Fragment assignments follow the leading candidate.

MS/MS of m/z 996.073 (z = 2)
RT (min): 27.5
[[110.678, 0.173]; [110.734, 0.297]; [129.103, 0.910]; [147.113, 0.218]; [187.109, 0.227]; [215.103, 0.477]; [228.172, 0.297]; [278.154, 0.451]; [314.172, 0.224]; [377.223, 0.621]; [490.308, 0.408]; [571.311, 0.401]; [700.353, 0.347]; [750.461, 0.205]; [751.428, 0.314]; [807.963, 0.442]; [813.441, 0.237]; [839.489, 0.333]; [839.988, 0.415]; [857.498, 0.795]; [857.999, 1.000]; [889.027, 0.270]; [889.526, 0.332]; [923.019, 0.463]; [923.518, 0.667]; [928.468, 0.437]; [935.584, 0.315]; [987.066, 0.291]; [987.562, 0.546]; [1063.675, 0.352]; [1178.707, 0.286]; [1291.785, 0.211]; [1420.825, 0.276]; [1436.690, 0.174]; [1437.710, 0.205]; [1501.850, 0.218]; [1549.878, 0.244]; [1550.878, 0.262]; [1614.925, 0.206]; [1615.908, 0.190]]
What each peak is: y1 at 147.113, y2 at 278.154, y3 at 377.223, y4 at 490.308, y6 at 750.461, y8 at 935.584, y9 at 1063.675, y10 at 1178.707, y11 at 1291.785, y12 at 1420.825, y13 at 1549.878, y14^2 at 839.489, y15^2 at 889.027, b2 at 215.103, b3 at 314.172, b5 at 571.311, b6 at 700.353, b7 at 813.441, b8 at 928.468, b13 at 1501.850, b13^2 at 751.428, b14 at 1614.925, b14^2 at 807.963, b15^2 at 857.498, b16^2 at 923.019, y1-H2O at 129.103, a2 at 187.109, precursor-H2O^2 at 987.066, precursor-NH3^2 at 987.562, VK internal at 228.172, y14^2 13C at 839.988, b15^2 13C at 857.999, y15^2 13C at 889.526, b16^2 13C at 923.518, y13 13C at 1550.878
Candidate: DVVKEEIDKGKFIIVMK (99%)
Elemental formula: C91H155N21O26S
Intensity explained: 93%
Bond coverage: 13 of 16
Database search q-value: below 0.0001
Source protein: F420-dependent formate dehydrogenase 1 subunit beta (fdhB1, Q6LXQ2)
Neutral mass: 1990.131 Da
Order not shown by the fragments: D1-V2, G10-K11, F12-I13

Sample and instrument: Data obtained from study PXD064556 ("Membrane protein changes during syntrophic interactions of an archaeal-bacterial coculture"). The study covers Nitratidesulfovibrio vulgaris str. Hildenborough and Methanococcus maripaludis S2. Protein cleavage by trypsin. Peptides were fragmented with HCD and the spectra were recorded on Orbitrap Exploris 480.